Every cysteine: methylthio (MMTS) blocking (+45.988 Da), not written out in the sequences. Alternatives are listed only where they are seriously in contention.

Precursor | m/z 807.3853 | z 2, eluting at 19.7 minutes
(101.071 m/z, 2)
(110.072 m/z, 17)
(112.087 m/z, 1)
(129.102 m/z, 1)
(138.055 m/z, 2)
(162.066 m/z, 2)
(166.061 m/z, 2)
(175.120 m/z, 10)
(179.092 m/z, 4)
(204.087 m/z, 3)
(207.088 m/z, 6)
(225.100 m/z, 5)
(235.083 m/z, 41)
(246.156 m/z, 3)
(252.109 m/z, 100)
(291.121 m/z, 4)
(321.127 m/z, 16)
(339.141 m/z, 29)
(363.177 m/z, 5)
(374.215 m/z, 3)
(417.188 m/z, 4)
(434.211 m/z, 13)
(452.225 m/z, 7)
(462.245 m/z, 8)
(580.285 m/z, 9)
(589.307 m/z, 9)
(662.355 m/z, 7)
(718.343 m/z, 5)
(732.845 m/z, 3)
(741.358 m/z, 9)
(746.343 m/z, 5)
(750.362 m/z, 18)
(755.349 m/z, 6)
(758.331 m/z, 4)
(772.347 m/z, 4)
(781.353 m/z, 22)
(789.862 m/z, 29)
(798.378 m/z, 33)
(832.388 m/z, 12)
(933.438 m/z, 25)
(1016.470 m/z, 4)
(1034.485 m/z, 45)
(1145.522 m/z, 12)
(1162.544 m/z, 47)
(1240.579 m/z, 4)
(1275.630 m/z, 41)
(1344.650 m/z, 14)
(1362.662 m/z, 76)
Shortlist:
- NHSLQTTNENTQAR (secure, 99%)
Modifications: none
Molecular formula: C63H104N24O26
Calculated mass: 1612.7554 Da
Bond coverage: 12 of 13
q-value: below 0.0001
Protein: peptidylprolyl isomerase (FKBP15, A0A8V1AII9)
Residues: 610-623
Assigned peaks:
175.120	y1 +R
246.156	y2 +A
374.215	y3 +Q
589.307	y5 +NT
718.343	y6 +E
832.388	y7 +N
933.438	y8 +T
1034.485	y9 +T
1162.544	y10 +Q
1275.630	y11 +L
1362.662	y12 +S
750.362	y13(2+) +H
252.109	b2 +NH
339.141	b3 +S
452.225	b4 +L
580.285	b5 +Q
1016.470	y9-H2O
1145.522	y10-NH3
1344.650	y12-H2O
741.358	y13-H2O(2+)
235.083	b2-NH3
321.127	b3-H2O
434.211	b4-H2O
798.378	p-H2O(2+)
207.088	internal-HS-H2O
225.100	internal-HS
101.071	imm. Q
110.072	imm. H
112.087	imm. R-NH3

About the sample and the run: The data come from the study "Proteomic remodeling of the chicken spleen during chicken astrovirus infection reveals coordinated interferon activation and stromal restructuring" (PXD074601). organism=Gallus gallus. Sample details: strain: specific-pathogen-free White Leghorn; material: spleen; time: 4 days post-infection. Protease: trypsin. Note that the instrument was Q Exactive.